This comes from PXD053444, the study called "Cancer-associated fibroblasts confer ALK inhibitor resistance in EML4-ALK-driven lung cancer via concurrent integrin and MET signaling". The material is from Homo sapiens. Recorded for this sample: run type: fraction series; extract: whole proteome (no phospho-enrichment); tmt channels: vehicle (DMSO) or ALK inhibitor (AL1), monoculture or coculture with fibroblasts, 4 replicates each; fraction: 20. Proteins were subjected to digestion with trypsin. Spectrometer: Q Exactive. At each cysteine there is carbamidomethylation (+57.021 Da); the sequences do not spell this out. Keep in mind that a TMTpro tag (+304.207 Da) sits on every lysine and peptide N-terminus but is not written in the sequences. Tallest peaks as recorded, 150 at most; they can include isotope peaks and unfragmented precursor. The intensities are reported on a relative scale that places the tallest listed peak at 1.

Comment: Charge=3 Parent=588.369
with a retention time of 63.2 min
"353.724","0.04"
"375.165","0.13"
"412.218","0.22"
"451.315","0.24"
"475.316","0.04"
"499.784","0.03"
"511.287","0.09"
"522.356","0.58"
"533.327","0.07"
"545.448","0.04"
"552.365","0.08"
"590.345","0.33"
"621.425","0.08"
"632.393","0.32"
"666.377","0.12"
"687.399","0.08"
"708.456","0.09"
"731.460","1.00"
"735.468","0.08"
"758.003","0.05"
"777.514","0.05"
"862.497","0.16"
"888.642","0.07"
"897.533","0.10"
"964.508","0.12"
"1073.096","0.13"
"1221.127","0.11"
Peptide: DIVVPSLNVAK
Match confidence: 99%
PTMs: only the fixed ones
Intensity explained: 62%
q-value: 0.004
Taxon: Homo sapiens
Precursor neutral mass: 1762.085 Da
Labelled peaks: y(1) 451.315, y(2) 522.356, y(3) 621.425, y(4) 735.468, b(2) 533.327, b(3) 632.393, b(4) 731.460, b(6)-H2O 897.533, int PSLN 412.218, int PSLNV 511.287